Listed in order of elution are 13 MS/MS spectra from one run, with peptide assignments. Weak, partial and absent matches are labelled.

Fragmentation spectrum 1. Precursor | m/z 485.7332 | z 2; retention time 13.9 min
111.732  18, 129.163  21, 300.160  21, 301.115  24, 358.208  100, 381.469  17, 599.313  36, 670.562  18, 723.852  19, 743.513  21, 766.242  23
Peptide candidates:
#1 GDAGAP[Oxidation]GAPGGK - 35%
#2 something else - 65%
Peak annotations:
111.732  18 [unassigned], 129.163  21 [unassigned], 300.160  21 [y7^2], 301.115  24 [b4], 358.208  100 [y4], 381.469  17 [unassigned], 599.313  36 [y7], 670.562  18 [unassigned], 723.852  19 [unassigned], 743.513  21 [unassigned], 766.242  23 [unassigned]

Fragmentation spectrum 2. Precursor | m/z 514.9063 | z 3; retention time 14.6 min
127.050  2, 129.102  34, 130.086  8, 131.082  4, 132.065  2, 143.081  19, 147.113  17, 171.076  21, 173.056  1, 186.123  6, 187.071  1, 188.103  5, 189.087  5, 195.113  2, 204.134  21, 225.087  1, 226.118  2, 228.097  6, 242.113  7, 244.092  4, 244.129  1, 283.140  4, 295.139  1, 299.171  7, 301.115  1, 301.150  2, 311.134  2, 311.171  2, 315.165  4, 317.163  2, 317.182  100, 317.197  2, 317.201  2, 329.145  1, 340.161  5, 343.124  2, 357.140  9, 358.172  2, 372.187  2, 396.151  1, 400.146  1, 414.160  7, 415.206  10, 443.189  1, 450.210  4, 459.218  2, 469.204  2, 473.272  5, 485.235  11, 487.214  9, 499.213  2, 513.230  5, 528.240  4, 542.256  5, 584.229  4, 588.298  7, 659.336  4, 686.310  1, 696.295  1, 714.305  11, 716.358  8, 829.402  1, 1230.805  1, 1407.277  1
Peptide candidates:
#1 GDKGEP[Oxidation]GGP[Oxidation]GADGVP[Oxidation]GK - 75%
#2 something else - 25%
Peak annotations:
127.050  2 [unassigned], 129.102  34 [y1-H2O], 130.086  8 [y1-NH3], 131.082  4 [unassigned], 132.065  2 [unassigned], 143.081  19 [unassigned], 147.113  17 [y1], 171.076  21 [b4-NH3^2], 173.056  1 [b2], 186.123  6 [y2-H2O], 187.071  1 [internal-GE], 188.103  5 [unassigned], 189.087  5 [unassigned], 195.113  2 [unassigned], 204.134  21 [y2], 225.087  1 [unassigned], 226.118  2 [unassigned], 228.097  6 [internal-P[Oxidation]GG], 242.113  7 [internal-P[Oxidation]GA], 244.092  4 [internal-GAD], 244.129  1 [internal-DK], 283.140  4 [b3-H2O], 295.139  1 [unassigned], 299.171  7 [y3-H2O], 301.115  1 [internal-GADG], 301.150  2 [b3], 311.134  2 [unassigned], 311.171  2 [unassigned], 315.165  4 [internal-KGE], 317.163  2 [unassigned], 317.182  100 [y3], 317.197  2 [unassigned], 317.201  2 [unassigned], 329.145  1 [b7^2], 340.161  5 [b4-H2O], 343.124  2 [unassigned], 357.140  9 [internal-GEP[Oxidation]G], 358.172  2 [b4], 372.187  2 [unassigned], 396.151  1 [unassigned], 400.146  1 [unassigned], 414.160  7 [internal-P[Oxidation]GADG], 415.206  10 [y9^2], 443.189  1 [unassigned], 450.210  4 [unassigned], 459.218  2 [a5], 469.204  2 [b5-H2O], 473.272  5 [y5], 485.235  11 [unassigned], 487.214  9 [b5], 499.213  2 [unassigned], 513.230  5 [internal-P[Oxidation]GADGV], 528.240  4 [unassigned], 542.256  5 [unassigned], 584.229  4 [unassigned], 588.298  7 [y6], 659.336  4 [y7], 686.310  1 [a8], 696.295  1 [b8-H2O], 714.305  11 [b8], 716.358  8 [y8], 829.402  1 [y9], 1230.805  1 [unassigned], 1407.277  1 [unassigned]

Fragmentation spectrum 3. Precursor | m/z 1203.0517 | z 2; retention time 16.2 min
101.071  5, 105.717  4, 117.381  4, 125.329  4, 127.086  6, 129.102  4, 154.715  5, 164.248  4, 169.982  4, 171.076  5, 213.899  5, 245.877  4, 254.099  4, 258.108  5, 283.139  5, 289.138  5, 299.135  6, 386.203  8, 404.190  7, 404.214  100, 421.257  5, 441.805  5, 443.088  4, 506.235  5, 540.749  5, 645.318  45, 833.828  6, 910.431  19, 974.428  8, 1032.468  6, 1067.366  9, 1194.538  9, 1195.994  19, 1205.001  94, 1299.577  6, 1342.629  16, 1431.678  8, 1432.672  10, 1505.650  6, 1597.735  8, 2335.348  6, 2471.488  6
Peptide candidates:
#1 GPSGPQGP[Oxidation]GGP[Oxidation]P[Oxidation]GPKGNSGEP[Oxidation]GAP[Oxidation]GSK - 15%
#2 GPSGPQGP[Oxidation]GGPP[Oxidation]GP[Oxidation]KGNSGEP[Oxidation]GAP[Oxidation]GSK - 15%
#3 something else - 70%
Peak annotations, assuming the first:
101.071  5 [immonium Q], 105.717  4 [unassigned], 117.381  4 [unassigned], 125.329  4 [unassigned], 127.086  6 [a2], 129.102  4 [y1-H2O], 154.715  5 [unassigned], 164.248  4 [unassigned], 169.982  4 [unassigned], 171.076  5 [internal-GP[Oxidation]], 213.899  5 [unassigned], 245.877  4 [unassigned], 254.099  4 [unassigned], 258.108  5 [internal-P[Oxidation]GS], 283.139  5 [internal-GPQ], 289.138  5 [unassigned], 299.135  6 [b4], 386.203  8 [y4-H2O], 404.190  7 [unassigned], 404.214  100 [y4], 421.257  5 [unassigned], 441.805  5 [unassigned], 443.088  4 [unassigned], 506.235  5 [b6-H2O], 540.749  5 [unassigned], 645.318  45 [y7], 833.828  6 [unassigned], 910.431  19 [unassigned], 974.428  8 [unassigned], 1032.468  6 [y11], 1067.366  9 [unassigned], 1194.538  9 [prec-NH3^2], 1195.994  19 [unassigned], 1205.001  94 [unassigned], 1299.577  6 [b15-NH3], 1342.629  16 [unassigned], 1431.678  8 [unassigned], 1432.672  10 [unassigned], 1505.650  6 [unassigned], 1597.735  8 [y17], 2335.348  6 [unassigned], 2471.488  6 [unassigned]

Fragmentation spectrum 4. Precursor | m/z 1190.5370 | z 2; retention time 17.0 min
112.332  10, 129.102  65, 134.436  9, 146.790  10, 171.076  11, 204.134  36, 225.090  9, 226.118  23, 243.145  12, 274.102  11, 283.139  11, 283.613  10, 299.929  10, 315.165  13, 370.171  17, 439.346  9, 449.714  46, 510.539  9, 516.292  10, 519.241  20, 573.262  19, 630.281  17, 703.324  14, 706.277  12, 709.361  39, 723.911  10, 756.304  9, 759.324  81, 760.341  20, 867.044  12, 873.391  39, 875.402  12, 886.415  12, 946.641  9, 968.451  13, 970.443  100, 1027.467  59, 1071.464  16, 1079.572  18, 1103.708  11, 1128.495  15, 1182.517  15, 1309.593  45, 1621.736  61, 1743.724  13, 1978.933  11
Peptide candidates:
#1 GESGNKGEPGSAGPQGPP[Oxidation]GPSGEEGK - 75%
#2 something else - 25%
Peak annotations:
112.332  10 [unassigned], 129.102  65 [y1-H2O], 134.436  9 [unassigned], 146.790  10 [unassigned], 171.076  11 [internal-P[Oxidation]G], 204.134  36 [y2], 225.090  9 [unassigned], 226.118  23 [internal-PQ], 243.145  12 [internal-NK], 274.102  11 [b3], 283.139  11 [internal-GPQ], 283.613  10 [unassigned], 299.929  10 [unassigned], 315.165  13 [y3-H2O], 370.171  17 [internal-PGSAG], 439.346  9 [unassigned], 449.714  46 [unassigned], 510.539  9 [unassigned], 516.292  10 [unassigned], 519.241  20 [y5], 573.262  19 [b6], 630.281  17 [b7], 703.324  14 [y7], 706.277  12 [unassigned], 709.361  39 [unassigned], 723.911  10 [unassigned], 756.304  9 [unassigned], 759.324  81 [b8], 760.341  20 [y8], 867.044  12 [unassigned], 873.391  39 [y9], 875.402  12 [unassigned], 886.415  12 [unassigned], 946.641  9 [unassigned], 968.451  13 [y21^2], 970.443  100 [y10], 1027.467  59 [y11], 1071.464  16 [b12], 1079.572  18 [unassigned], 1103.708  11 [unassigned], 1128.495  15 [b13], 1182.517  15 [unassigned], 1309.593  45 [y14], 1621.736  61 [y18], 1743.724  13 [unassigned], 1978.933  11 [unassigned]

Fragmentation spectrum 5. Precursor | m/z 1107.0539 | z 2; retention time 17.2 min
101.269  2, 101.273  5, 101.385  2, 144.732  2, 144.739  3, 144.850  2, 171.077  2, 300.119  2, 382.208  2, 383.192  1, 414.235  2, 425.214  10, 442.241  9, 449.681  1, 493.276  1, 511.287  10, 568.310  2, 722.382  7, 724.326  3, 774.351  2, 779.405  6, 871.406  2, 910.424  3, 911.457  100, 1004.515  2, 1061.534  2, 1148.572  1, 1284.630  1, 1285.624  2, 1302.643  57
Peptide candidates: no reliable match

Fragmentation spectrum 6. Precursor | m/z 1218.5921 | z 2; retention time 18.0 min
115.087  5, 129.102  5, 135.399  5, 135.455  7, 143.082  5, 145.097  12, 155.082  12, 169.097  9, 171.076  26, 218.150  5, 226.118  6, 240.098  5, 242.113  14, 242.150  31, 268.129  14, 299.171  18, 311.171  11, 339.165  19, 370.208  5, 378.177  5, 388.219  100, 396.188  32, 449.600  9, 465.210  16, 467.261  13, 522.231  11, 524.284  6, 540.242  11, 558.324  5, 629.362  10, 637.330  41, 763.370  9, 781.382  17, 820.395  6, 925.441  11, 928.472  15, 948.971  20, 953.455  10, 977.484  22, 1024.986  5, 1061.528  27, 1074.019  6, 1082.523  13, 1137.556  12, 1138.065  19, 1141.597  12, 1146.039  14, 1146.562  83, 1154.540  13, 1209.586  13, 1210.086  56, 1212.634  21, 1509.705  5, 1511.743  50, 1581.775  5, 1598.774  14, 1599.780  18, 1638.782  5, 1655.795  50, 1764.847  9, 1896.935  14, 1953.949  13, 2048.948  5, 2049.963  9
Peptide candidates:
#1 GSP[Oxidation]GPAGP[Oxidation]KGSP[Oxidation]GEAGRP[Oxidation]GEAGLP[Oxidation]GAK - 70%
#2 something else - 30%
Peak annotations:
115.087  5 [unassigned], 129.102  5 [y1-H2O], 135.399  5 [unassigned], 135.455  7 [unassigned], 143.082  5 [internal-P[Oxidation]G-CO], 145.097  12 [unassigned], 155.082  12 [internal-GP], 169.097  9 [internal-PA], 171.076  26 [internal-P[Oxidation]G], 218.150  5 [y2], 226.118  6 [internal-GPA], 240.098  5 [b3-H2O], 242.113  14 [internal-AGP[Oxidation]], 242.150  31 [internal-P[Oxidation]K], 268.129  14 [internal-P[Oxidation]GP], 299.171  18 [internal-GP[Oxidation]K], 311.171  11 [unassigned], 339.165  19 [internal-P[Oxidation]GPA], 370.208  5 [y4-H2O], 378.177  5 [unassigned], 388.219  100 [y4], 396.188  32 [internal-P[Oxidation]GPAG], 449.600  9 [unassigned], 465.210  16 [b6-H2O], 467.261  13 [internal-PAGP[Oxidation]K], 522.231  11 [b7-H2O], 524.284  6 [internal-PAGP[Oxidation]KG], 540.242  11 [b7], 558.324  5 [y6], 629.362  10 [y7], 637.330  41 [unassigned], 763.370  9 [b9-H2O], 781.382  17 [b9], 820.395  6 [b10-H2O], 925.441  11 [b11], 928.472  15 [y10], 948.971  20 [y20^2], 953.455  10 [unassigned], 977.484  22 [y21^2], 1024.986  5 [b23^2], 1061.528  27 [y23^2], 1074.019  6 [unassigned], 1082.523  13 [unassigned], 1137.556  12 [y25-H2O^2], 1138.065  19 [y25-H2O^2+i], 1141.597  12 [y12], 1146.039  14 [unassigned], 1146.562  83 [y25^2], 1154.540  13 [unassigned], 1209.586  13 [prec-H2O^2], 1210.086  56 [prec-NH3^2], 1212.634  21 [y13], 1509.705  5 [unassigned], 1511.743  50 [y16], 1581.775  5 [unassigned], 1598.774  14 [y17], 1599.780  18 [y17+i], 1638.782  5 [y18-NH3], 1655.795  50 [y18], 1764.847  9 [unassigned], 1896.935  14 [y20], 1953.949  13 [y21], 2048.948  5 [b23], 2049.963  9 [b23+i]

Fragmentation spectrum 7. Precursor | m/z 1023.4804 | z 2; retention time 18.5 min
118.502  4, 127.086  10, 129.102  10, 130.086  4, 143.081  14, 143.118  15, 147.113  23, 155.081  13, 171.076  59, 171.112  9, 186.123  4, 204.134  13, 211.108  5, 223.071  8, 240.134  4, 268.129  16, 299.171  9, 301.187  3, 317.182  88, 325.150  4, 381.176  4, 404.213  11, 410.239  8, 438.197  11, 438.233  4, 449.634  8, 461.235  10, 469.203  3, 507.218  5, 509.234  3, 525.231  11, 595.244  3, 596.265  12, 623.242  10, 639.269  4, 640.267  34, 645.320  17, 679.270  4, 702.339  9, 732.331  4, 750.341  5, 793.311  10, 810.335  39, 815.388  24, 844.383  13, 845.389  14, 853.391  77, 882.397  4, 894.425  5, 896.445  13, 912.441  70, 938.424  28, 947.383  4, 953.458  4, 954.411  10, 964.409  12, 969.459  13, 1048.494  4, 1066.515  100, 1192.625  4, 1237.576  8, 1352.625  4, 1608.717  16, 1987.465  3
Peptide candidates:
#1 GLP[Oxidation]GPP[Oxidation]GSNGNPGPP[Oxidation]GPSGSP[Oxidation]GK - 75%
#2 something else - 25%
Peak annotations:
118.502  4 [unassigned], 127.086  10 [internal-GP-CO], 129.102  10 [y1-H2O], 130.086  4 [y1-NH3], 143.081  14 [internal-P[Oxidation]G-CO], 143.118  15 [a2], 147.113  23 [y1], 155.081  13 [internal-GP], 171.076  59 [internal-P[Oxidation]G], 171.112  9 [b2], 186.123  4 [y2-H2O], 204.134  13 [y2], 211.108  5 [internal-PP[Oxidation]], 223.071  8 [unassigned], 240.134  4 [unassigned], 268.129  16 [internal-P[Oxidation]GP], 299.171  9 [y3-H2O], 301.187  3 [unassigned], 317.182  88 [y3], 325.150  4 [internal-GPP[Oxidation]G], 381.176  4 [internal-P[Oxidation]GPP[Oxidation]], 404.213  11 [y4], 410.239  8 [a5], 438.197  11 [internal-P[Oxidation]GPP[Oxidation]G], 438.233  4 [b5], 449.634  8 [unassigned], 461.235  10 [y5], 469.203  3 [internal-PP[Oxidation]GSN], 507.218  5 [unassigned], 509.234  3 [internal-PP[Oxidation]GPSG], 525.231  11 [internal-P[Oxidation]GPP[Oxidation]GS], 595.244  3 [unassigned], 596.265  12 [unassigned], 623.242  10 [unassigned], 639.269  4 [unassigned], 640.267  34 [unassigned], 645.320  17 [y7], 679.270  4 [unassigned], 702.339  9 [y8], 732.331  4 [unassigned], 750.341  5 [unassigned], 793.311  10 [unassigned], 810.335  39 [unassigned], 815.388  24 [y9], 844.383  13 [y19-H2O^2], 845.389  14 [unassigned], 853.391  77 [y19^2], 882.397  4 [unassigned], 894.425  5 [y10-H2O], 896.445  13 [unassigned], 912.441  70 [y10], 938.424  28 [y21^2], 947.383  4 [unassigned], 953.458  4 [unassigned], 954.411  10 [unassigned], 964.409  12 [unassigned], 969.459  13 [y11], 1048.494  4 [unassigned], 1066.515  100 [y12], 1192.625  4 [unassigned], 1237.576  8 [y14], 1352.625  4 [unassigned], 1608.717  16 [y18], 1987.465  3 [unassigned]

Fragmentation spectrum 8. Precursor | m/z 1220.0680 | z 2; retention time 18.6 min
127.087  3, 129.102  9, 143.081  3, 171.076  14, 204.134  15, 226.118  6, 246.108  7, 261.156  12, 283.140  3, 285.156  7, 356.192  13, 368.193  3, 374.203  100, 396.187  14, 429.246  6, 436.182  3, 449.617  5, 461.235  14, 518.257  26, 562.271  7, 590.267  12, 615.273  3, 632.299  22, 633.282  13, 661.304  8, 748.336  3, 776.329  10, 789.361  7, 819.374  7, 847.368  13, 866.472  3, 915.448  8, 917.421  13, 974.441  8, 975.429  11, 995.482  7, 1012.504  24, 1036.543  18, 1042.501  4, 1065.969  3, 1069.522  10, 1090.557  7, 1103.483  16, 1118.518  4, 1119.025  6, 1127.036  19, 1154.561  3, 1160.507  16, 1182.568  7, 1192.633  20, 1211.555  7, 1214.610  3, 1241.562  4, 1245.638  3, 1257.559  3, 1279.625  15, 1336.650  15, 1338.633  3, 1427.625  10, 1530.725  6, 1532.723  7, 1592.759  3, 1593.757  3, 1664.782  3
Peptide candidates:
#1 GEP[Oxidation]GPQGHAGAQGPP[Oxidation]GPP[Oxidation]GINGSP[Oxidation]GGK - 70%
#2 something else - 30%
Peak annotations:
127.087  3 [unassigned], 129.102  9 [y1-H2O], 143.081  3 [internal-P[Oxidation]G-CO], 171.076  14 [internal-P[Oxidation]G], 204.134  15 [y2], 226.118  6 [internal-PQ], 246.108  7 [unassigned], 261.156  12 [y3], 283.140  3 [internal-GPQ], 285.156  7 [internal-GIN], 356.192  13 [y4-H2O], 368.193  3 [unassigned], 374.203  100 [y4], 396.187  14 [internal-P[Oxidation]GPQ], 429.246  6 [unassigned], 436.182  3 [b5-H2O], 449.617  5 [unassigned], 461.235  14 [y5], 518.257  26 [y6], 562.271  7 [unassigned], 590.267  12 [internal-P[Oxidation]GPQGH], 615.273  3 [y7-NH3], 632.299  22 [y7], 633.282  13 [unassigned], 661.304  8 [unassigned], 748.336  3 [a8], 776.329  10 [b8], 789.361  7 [unassigned], 819.374  7 [b18^2], 847.368  13 [b9], 866.472  3 [unassigned], 915.448  8 [y10], 917.421  13 [unassigned], 974.441  8 [unassigned], 975.429  11 [b11], 995.482  7 [y11-NH3], 1012.504  24 [y11], 1036.543  18 [unassigned], 1042.501  4 [unassigned], 1065.969  3 [unassigned], 1069.522  10 [y12], 1090.557  7 [unassigned], 1103.483  16 [b12], 1118.518  4 [unassigned], 1119.025  6 [unassigned], 1127.036  19 [y25^2], 1154.561  3 [unassigned], 1160.507  16 [b13], 1182.568  7 [y13], 1192.633  20 [unassigned], 1211.555  7 [prec-NH3^2], 1214.610  3 [unassigned], 1241.562  4 [unassigned], 1245.638  3 [unassigned], 1257.559  3 [b14], 1279.625  15 [y14], 1336.650  15 [y15], 1338.633  3 [unassigned], 1427.625  10 [b16], 1530.725  6 [unassigned], 1532.723  7 [unassigned], 1592.759  3 [y18], 1593.757  3 [y18+i], 1664.782  3 [unassigned]

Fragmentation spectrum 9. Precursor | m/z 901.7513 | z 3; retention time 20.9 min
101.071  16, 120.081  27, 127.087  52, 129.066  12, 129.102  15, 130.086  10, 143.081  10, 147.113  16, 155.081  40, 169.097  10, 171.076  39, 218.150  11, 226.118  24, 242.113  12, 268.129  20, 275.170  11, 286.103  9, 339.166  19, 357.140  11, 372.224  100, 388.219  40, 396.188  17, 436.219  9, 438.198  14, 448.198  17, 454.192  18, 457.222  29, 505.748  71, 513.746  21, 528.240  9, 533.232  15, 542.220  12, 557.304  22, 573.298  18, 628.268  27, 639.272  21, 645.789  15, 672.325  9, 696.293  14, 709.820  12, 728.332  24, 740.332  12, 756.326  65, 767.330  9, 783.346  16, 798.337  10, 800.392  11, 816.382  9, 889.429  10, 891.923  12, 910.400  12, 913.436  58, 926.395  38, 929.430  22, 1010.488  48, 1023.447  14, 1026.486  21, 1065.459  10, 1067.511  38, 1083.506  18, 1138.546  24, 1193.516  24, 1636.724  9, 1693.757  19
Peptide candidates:
#1 GAP[Oxidation]GDRGEP[Oxidation]GPP[Oxidation]GPAGFAGPP[Oxidation]GADGQPGAK - 60%
#2 GAP[Oxidation]GDRGEP[Oxidation]GPP[Oxidation]GPAGFAGPPGADGQP[Oxidation]GAK - 10%
#3 something else - 30%
Peak annotations, assuming the first:
101.071  16 [a2], 120.081  27 [immonium F], 127.087  52 [internal-GP-CO], 129.066  12 [b2], 129.102  15 [y1-H2O], 130.086  10 [y1-NH3], 143.081  10 [internal-P[Oxidation]G-CO], 147.113  16 [y1], 155.081  40 [internal-GP], 169.097  10 [internal-PA], 171.076  39 [internal-P[Oxidation]G], 218.150  11 [y2], 226.118  24 [internal-QP], 242.113  12 [b3], 268.129  20 [internal-P[Oxidation]GP], 275.170  11 [y3], 286.103  9 [internal-P[Oxidation]GD], 339.166  19 [internal-P[Oxidation]GPA], 357.140  11 [internal-AP[Oxidation]GD], 372.224  100 [y4], 388.219  40 [unassigned], 396.188  17 [internal-P[Oxidation]GPAG], 436.219  9 [internal-PP[Oxidation]GPA], 438.198  14 [internal-P[Oxidation]GPP[Oxidation]G], 448.198  17 [unassigned], 454.192  18 [internal-PP[Oxidation]GAD], 457.222  29 [y10^2], 505.748  71 [y11^2], 513.746  21 [unassigned], 528.240  9 [unassigned], 533.232  15 [unassigned], 542.220  12 [internal-P[Oxidation]GADGQ], 557.304  22 [y6], 573.298  18 [unassigned], 628.268  27 [internal-P[Oxidation]GDRGE], 639.272  21 [unassigned], 645.789  15 [b14^2], 672.325  9 [y7], 696.293  14 [unassigned], 709.820  12 [b16^2], 728.332  24 [a8], 740.332  12 [unassigned], 756.326  65 [b8], 767.330  9 [unassigned], 783.346  16 [b17^2], 798.337  10 [unassigned], 800.392  11 [y9], 816.382  9 [unassigned], 889.429  10 [y20^2], 891.923  12 [unassigned], 910.400  12 [unassigned], 913.436  58 [y10], 926.395  38 [b10], 929.430  22 [unassigned], 1010.488  48 [y11], 1023.447  14 [b11], 1026.486  21 [unassigned], 1065.459  10 [b24-NH3^2], 1067.511  38 [y12], 1083.506  18 [unassigned], 1138.546  24 [y13], 1193.516  24 [b13], 1636.724  9 [b18], 1693.757  19 [b19]

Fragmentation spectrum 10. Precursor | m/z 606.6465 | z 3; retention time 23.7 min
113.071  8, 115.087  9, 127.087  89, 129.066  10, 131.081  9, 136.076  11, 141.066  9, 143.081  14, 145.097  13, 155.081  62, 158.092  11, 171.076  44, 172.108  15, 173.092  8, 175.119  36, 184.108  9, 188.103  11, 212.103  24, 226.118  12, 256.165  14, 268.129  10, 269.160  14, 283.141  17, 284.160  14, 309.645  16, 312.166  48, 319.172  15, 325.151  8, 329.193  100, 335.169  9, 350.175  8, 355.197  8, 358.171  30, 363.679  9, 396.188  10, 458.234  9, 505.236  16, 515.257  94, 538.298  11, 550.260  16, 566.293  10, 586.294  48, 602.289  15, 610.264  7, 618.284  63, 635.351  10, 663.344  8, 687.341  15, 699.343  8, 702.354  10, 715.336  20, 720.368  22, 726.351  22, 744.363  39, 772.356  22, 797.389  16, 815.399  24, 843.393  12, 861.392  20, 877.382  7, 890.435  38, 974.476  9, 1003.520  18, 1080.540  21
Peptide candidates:
#1 GPP[Oxidation]GPQGLP[Oxidation]GLAGTAGEPGR - 70%
#2 something else - 30%
Peak annotations:
113.071  8 [unassigned], 115.087  9 [unassigned], 127.087  89 [a2], 129.066  10 [internal-AG], 131.081  9 [unassigned], 136.076  11 [unassigned], 141.066  9 [unassigned], 143.081  14 [internal-P[Oxidation]G-CO], 145.097  13 [internal-TA-CO], 155.081  62 [b2], 158.092  11 [y1-NH3], 171.076  44 [internal-P[Oxidation]G], 172.108  15 [unassigned], 173.092  8 [internal-TA], 175.119  36 [y1], 184.108  9 [unassigned], 188.103  11 [unassigned], 212.103  24 [unassigned], 226.118  12 [internal-PQ], 256.165  14 [unassigned], 268.129  10 [b3], 269.160  14 [unassigned], 283.141  17 [internal-GPQ], 284.160  14 [internal-GLP[Oxidation]], 309.645  16 [unassigned], 312.166  48 [y3-NH3], 319.172  15 [unassigned], 325.151  8 [b4], 329.193  100 [y3], 335.169  9 [y7-H2O^2], 350.175  8 [unassigned], 355.197  8 [internal-P[Oxidation]GLA], 358.171  30 [unassigned], 363.679  9 [y8-H2O^2], 396.188  10 [internal-P[Oxidation]GPQ], 458.234  9 [y4], 505.236  16 [unassigned], 515.257  94 [y5], 538.298  11 [unassigned], 550.260  16 [b6], 566.293  10 [internal-P[Oxidation]GPQGL], 586.294  48 [y6], 602.289  15 [unassigned], 610.264  7 [unassigned], 618.284  63 [unassigned], 635.351  10 [unassigned], 663.344  8 [unassigned], 687.341  15 [y7], 699.343  8 [unassigned], 702.354  10 [b8-H2O], 715.336  20 [unassigned], 720.368  22 [b8], 726.351  22 [y8-H2O], 744.363  39 [y8], 772.356  22 [unassigned], 797.389  16 [y9-H2O], 815.399  24 [y9], 843.393  12 [unassigned], 861.392  20 [unassigned], 877.382  7 [unassigned], 890.435  38 [b10], 974.476  9 [unassigned], 1003.520  18 [b11], 1080.540  21 [y12-H2O]

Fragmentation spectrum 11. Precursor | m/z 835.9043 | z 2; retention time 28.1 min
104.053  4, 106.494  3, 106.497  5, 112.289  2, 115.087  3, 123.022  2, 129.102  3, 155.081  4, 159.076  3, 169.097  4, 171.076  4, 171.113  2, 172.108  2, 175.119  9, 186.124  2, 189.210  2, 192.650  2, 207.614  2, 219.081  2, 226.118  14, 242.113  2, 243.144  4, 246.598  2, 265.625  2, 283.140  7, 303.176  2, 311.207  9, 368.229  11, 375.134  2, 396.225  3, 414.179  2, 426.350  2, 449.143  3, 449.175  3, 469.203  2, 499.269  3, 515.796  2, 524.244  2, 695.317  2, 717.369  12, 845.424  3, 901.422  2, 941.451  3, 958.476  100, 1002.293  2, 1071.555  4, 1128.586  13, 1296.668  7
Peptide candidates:
#1 GEMGPAGIP[Oxidation]GAP[Oxidation]GLMGAR - 35%
#2 something else - 65%
Peak annotations:
104.053  4 [immonium M], 106.494  3 [unassigned], 106.497  5 [unassigned], 112.289  2 [unassigned], 115.087  3 [unassigned], 123.022  2 [unassigned], 129.102  3 [unassigned], 155.081  4 [internal-GP], 159.076  3 [a2], 169.097  4 [internal-PA], 171.076  4 [internal-P[Oxidation]G], 171.113  2 [internal-GI], 172.108  2 [unassigned], 175.119  9 [y1], 186.124  2 [unassigned], 189.210  2 [unassigned], 192.650  2 [unassigned], 207.614  2 [unassigned], 219.081  2 [unassigned], 226.118  14 [internal-GPA], 242.113  2 [internal-P[Oxidation]GA], 243.144  4 [unassigned], 246.598  2 [unassigned], 265.625  2 [unassigned], 283.140  7 [internal-GPAG], 303.176  2 [y3], 311.207  9 [unassigned], 368.229  11 [unassigned], 375.134  2 [b4], 396.225  3 [unassigned], 414.179  2 [unassigned], 426.350  2 [unassigned], 449.143  3 [unassigned], 449.175  3 [unassigned], 469.203  2 [unassigned], 499.269  3 [unassigned], 515.796  2 [unassigned], 524.244  2 [unassigned], 695.317  2 [b8-H2O], 717.369  12 [y7], 845.424  3 [y9], 901.422  2 [unassigned], 941.451  3 [y10-NH3], 958.476  100 [y10], 1002.293  2 [unassigned], 1071.555  4 [y11], 1128.586  13 [y12], 1296.668  7 [y14]

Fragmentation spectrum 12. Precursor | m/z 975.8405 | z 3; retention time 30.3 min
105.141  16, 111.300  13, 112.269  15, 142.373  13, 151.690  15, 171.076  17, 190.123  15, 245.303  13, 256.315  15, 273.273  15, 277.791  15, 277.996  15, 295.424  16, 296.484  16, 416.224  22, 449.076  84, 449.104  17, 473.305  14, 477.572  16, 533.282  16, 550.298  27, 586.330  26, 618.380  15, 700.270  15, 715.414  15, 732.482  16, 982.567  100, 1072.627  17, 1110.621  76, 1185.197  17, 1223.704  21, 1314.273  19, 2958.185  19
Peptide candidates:
#1 GPSGEAGTAGPP[Oxidation]GTPGPQGLLGAP[Oxidation]GILGLPGSR - 15%
#2 GPSGEAGTAGPPGTP[Oxidation]GPQGLLGAP[Oxidation]GILGLPGSR - 15%
#3 GP[Oxidation]SGEAGTAGPPGTPGPQGLLGAP[Oxidation]GILGLPGSR - 5%
#4 something else - 65%
Peak annotations, assuming the first:
105.141  16 [unassigned], 111.300  13 [unassigned], 112.269  15 [unassigned], 142.373  13 [unassigned], 151.690  15 [unassigned], 171.076  17 [unassigned], 190.123  15 [unassigned], 245.303  13 [unassigned], 256.315  15 [unassigned], 273.273  15 [unassigned], 277.791  15 [unassigned], 277.996  15 [unassigned], 295.424  16 [unassigned], 296.484  16 [unassigned], 416.224  22 [y4], 449.076  84 [unassigned], 449.104  17 [unassigned], 473.305  14 [unassigned], 477.572  16 [unassigned], 533.282  16 [unassigned], 550.298  27 [internal-PGPQGL], 586.330  26 [y6], 618.380  15 [unassigned], 700.270  15 [unassigned], 715.414  15 [unassigned], 732.482  16 [unassigned], 982.567  100 [y10], 1072.627  17 [unassigned], 1110.621  76 [y12], 1185.197  17 [unassigned], 1223.704  21 [y13], 1314.273  19 [unassigned], 2958.185  19 [unassigned]

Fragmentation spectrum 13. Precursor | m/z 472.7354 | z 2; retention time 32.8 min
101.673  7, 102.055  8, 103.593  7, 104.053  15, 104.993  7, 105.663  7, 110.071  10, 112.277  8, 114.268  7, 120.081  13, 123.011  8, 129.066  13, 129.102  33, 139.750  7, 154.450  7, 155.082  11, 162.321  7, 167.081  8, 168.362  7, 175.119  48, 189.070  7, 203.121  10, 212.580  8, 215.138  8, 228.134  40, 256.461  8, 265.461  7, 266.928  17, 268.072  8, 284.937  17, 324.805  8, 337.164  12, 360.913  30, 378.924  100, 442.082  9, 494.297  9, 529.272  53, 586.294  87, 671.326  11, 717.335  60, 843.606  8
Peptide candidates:
#1 AGVMGPP[Oxidation]GSR - 70%
#2 something else - 30%
Peak annotations:
101.673  7 [unassigned], 102.055  8 [unassigned], 103.593  7 [unassigned], 104.053  15 [immonium M], 104.993  7 [unassigned], 105.663  7 [unassigned], 110.071  10 [unassigned], 112.277  8 [unassigned], 114.268  7 [unassigned], 120.081  13 [unassigned], 123.011  8 [unassigned], 129.066  13 [b2], 129.102  33 [unassigned], 139.750  7 [unassigned], 154.450  7 [unassigned], 155.082  11 [internal-GP], 162.321  7 [unassigned], 167.081  8 [unassigned], 168.362  7 [unassigned], 175.119  48 [y1], 189.070  7 [internal-MG], 203.121  10 [unassigned], 212.580  8 [unassigned], 215.138  8 [unassigned], 228.134  40 [b3], 256.461  8 [unassigned], 265.461  7 [unassigned], 266.928  17 [unassigned], 268.072  8 [unassigned], 284.937  17 [unassigned], 324.805  8 [unassigned], 337.164  12 [unassigned], 360.913  30 [unassigned], 378.924  100 [unassigned], 442.082  9 [unassigned], 494.297  9 [unassigned], 529.272  53 [y5], 586.294  87 [y6], 671.326  11 [unassigned], 717.335  60 [y7], 843.606  8 [unassigned]

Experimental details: The specimen is from Homo sapiens. Conditions of this sample: material: Dupuytren's nodule explant tissue; clinical group: Dupuytren's disease. The protease here was trypsin. Source instrument: Q Exactive.